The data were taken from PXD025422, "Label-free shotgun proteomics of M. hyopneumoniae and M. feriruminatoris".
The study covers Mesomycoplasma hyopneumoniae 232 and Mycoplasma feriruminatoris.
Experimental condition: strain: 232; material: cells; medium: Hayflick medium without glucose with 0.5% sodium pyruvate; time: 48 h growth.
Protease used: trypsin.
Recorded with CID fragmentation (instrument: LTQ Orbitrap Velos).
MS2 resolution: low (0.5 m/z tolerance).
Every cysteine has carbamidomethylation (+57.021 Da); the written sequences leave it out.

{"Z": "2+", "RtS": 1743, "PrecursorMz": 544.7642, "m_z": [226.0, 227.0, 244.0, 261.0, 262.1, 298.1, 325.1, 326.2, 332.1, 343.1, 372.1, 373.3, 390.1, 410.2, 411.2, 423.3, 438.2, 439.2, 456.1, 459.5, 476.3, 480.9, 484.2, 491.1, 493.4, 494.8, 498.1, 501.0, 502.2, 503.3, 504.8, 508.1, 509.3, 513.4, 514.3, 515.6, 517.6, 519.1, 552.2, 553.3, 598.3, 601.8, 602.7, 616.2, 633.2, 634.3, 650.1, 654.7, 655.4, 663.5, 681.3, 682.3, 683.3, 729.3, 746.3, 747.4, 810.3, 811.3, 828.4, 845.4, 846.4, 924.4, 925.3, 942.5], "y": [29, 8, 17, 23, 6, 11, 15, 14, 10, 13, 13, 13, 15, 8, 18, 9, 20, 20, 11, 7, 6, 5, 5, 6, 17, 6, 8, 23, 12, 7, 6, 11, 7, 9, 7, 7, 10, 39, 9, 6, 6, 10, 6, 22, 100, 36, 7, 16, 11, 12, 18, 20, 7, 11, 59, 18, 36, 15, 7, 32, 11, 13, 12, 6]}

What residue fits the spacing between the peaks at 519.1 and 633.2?
Subtraction gives 114.1, which matches the residue mass of asparagine (N) (114.0).

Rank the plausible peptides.
* QDVLNEENK	99%

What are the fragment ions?
261.0 is y2, 390.1 is y3, 519.1 is y4, 633.2 is y5, 746.3 is y6, 845.4 is y7, 423.3 is y7^2, 244.0 is b2, 343.1 is b3, 456.1 is b4, 372.1 is y3-18, 616.2 is y5-17, 729.3 is y6-17, 226.0 is b2-18, 325.1 is b3-18, 438.2 is b4-18, 552.2 is b5-18, 681.3 is b6-18, 682.3 is b6-17, 810.3 is b7-18, 924.4 is b8-18, 634.3 is y5 isotope, 683.3 is b6-17 isotope, 747.4 is y6 isotope, 846.4 is y7 isotope

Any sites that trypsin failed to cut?
No.

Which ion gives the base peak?
The peak at m/z 633.2 is assigned to y5, which represents the last 5 residues (NEENK), charge 1+.

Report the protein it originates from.
Oligopeptidase F (pepF, Q600D5, Mesomycoplasma hyopneumoniae), residues 180 to 188.